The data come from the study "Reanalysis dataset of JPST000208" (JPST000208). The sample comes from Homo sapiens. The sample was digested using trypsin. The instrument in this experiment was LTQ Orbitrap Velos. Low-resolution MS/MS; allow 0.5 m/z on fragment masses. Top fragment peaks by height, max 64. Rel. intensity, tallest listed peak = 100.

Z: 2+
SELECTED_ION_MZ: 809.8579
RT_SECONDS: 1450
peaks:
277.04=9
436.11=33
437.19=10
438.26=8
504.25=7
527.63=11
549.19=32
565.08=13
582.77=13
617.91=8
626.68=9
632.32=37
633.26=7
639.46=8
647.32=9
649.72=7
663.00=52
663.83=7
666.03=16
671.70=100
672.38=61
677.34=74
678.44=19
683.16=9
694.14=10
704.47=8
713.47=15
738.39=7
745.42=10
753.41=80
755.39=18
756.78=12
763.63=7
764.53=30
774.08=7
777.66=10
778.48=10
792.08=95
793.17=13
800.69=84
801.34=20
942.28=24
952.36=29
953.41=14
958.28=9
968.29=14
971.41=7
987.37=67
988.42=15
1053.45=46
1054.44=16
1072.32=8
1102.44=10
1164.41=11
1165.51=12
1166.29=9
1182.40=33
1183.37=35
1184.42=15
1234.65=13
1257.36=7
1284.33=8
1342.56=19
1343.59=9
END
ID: LYC(cam)ETC(cam)DKLTC(cam)R [0.99]
Calculated mass: 1617.6949 Da | Error: +3.9 ppm | Bonds covered: 8 of 11 | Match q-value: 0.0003 | Species: Homo sapiens | Observed mass: 1617.701 Da | Order taken from the database: C6-D7, T10-R12
Annotation:
* 277.04 = b2
* 436.11 = y3
* 549.19 = y4
* 671.70 = y10^2
* 677.34 = y5
* 678.44 = y5 iso1
* 753.41 = y11^2
* 800.69 = precursor-H2O^2
* 942.28 = b7
* 952.36 = y7
* 953.41 = y7 iso1
* 1053.45 = y8
* 1054.44 = y8 iso1
* 1164.41 = y9-H2O
* 1165.51 = b9-H2O or y9-NH3
* 1182.40 = y9
* 1183.37 = b9
* 1184.42 = b9 iso1
* 1342.56 = y10
* 1343.59 = y10 iso1